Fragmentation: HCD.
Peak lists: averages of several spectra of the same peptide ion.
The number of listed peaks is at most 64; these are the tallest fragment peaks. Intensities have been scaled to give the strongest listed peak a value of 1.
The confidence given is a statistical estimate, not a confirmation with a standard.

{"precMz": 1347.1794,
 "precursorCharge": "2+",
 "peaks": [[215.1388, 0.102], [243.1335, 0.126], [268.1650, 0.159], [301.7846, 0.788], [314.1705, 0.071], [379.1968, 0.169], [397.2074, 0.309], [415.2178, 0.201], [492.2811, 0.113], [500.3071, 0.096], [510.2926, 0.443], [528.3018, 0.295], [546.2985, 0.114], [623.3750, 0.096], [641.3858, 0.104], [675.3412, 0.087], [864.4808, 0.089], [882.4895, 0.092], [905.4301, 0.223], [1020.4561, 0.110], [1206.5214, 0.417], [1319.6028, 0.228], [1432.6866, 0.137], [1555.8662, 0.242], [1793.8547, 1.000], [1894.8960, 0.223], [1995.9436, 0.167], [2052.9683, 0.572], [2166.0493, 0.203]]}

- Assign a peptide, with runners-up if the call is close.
  ELATLIGTTPTYLLGEDTEESGQVR 99%

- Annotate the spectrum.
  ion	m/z
y16	1793.8547
y19	2052.9683
b5-H2O	510.2926
y11	1206.5214
b4-H2O	397.2074
b5	528.3018
y12	1319.6028
y8	905.4301
y17	1894.8960
y20	2166.0493
b4	415.2178
y18	1995.9436
y13	1432.6866
b2	243.1335
y5	546.2985
y9	1020.4561
b6	641.3858
a2	215.1388
b6-H2O	623.3750
a5	500.3071
b9-H2O	882.4895
y6	675.3412
b3	314.1705

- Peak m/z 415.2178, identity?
  The peak at m/z 415.2178 is assigned to b4, which represents the first 4 residues (ELAT), charge 1+.

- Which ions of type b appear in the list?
  b2, b3, b4, b5 and b6.

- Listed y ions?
  y5, y6, y8, y9, y11, y12, y13, y16, y17, y18, y19 and y20.